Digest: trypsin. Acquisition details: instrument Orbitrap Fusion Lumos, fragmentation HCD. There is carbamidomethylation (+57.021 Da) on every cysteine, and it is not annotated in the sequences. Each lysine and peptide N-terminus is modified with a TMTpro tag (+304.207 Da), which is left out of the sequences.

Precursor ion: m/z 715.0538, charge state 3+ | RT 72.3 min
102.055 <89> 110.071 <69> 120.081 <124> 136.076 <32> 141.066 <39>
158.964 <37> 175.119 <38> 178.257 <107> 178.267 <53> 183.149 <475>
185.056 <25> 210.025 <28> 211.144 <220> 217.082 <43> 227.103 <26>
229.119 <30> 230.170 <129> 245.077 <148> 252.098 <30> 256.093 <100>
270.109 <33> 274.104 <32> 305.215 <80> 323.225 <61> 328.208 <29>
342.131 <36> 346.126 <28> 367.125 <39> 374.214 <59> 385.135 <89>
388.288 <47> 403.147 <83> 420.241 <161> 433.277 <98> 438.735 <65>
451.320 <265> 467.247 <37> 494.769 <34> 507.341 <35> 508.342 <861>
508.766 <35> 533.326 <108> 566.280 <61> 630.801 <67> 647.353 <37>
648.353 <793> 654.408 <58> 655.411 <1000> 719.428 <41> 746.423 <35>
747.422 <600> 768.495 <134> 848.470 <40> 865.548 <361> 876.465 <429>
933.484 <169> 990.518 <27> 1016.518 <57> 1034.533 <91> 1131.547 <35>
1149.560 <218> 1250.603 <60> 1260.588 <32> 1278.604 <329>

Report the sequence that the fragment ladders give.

From precursor m/z 715.0538 and charge 3+, the neutral mass comes to 2142.140 Da.

y-ion series, C-terminus onward, starting at 19.018 (water plus a proton):
y1 451.320: +432.302 = K(+304.21)
y2 508.342: +57.022 = G
y3 655.411: +147.069 = F
y4 768.495: +113.084 = L/I
y5 865.548: +97.053 = P
Subtracting the last y ion from MH+: 1277.60 = an unresolved gap

The b series is read from the N-terminus and starts from a proton (1.007):
b1 420.241: +419.234 = D with the terminal +304.21
b2 533.326: +113.085 = L/I
b3 648.353: +115.027 = D
b4 747.422: +99.069 = V
b5 876.465: +129.043 = E
b6 933.484: +57.019 = G
b7 1034.533: +101.049 = T
b8 1149.560: +115.027 = D
b9 1278.604: +129.044 = E

Answer: the peptide is DLDVEGTDEPIFGK, with calculated mass 2142.134 Da. The ladders do not distinguish L from I.

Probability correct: 0.99
Fragment assignments:
m/z 655.411: y3
m/z 508.342: y2
m/z 648.353: b3
m/z 747.422: b4
m/z 183.149: internal PI-CO
m/z 876.465: b5
m/z 865.548: y5
m/z 1278.604: b9
m/z 451.320: y1
m/z 211.144: internal PI
m/z 1149.560: b8
m/z 933.484: b6
m/z 420.241: b1
m/z 245.077: internal DE
m/z 768.495: y4
m/z 120.081: immonium F
m/z 533.326: b2
m/z 256.093: internal GTD-H2O
m/z 433.277: y5²⁺
m/z 1034.533: b7
m/z 102.055: immonium E
m/z 403.147: internal EGTD
m/z 305.215: intact tag
m/z 1250.603: a9
m/z 1016.518: b7-H2O
m/z 217.082: internal TD
m/z 719.428: a4
m/z 848.470: a5
m/z 342.131: internal DEP
m/z 1131.547: b8-H2O
m/z 274.104: internal GTD
m/z 1260.588: b9-H2O
m/z 229.119: internal LD
m/z 328.208: y3²⁺
m/z 346.126: internal TDE
m/z 227.103: internal EP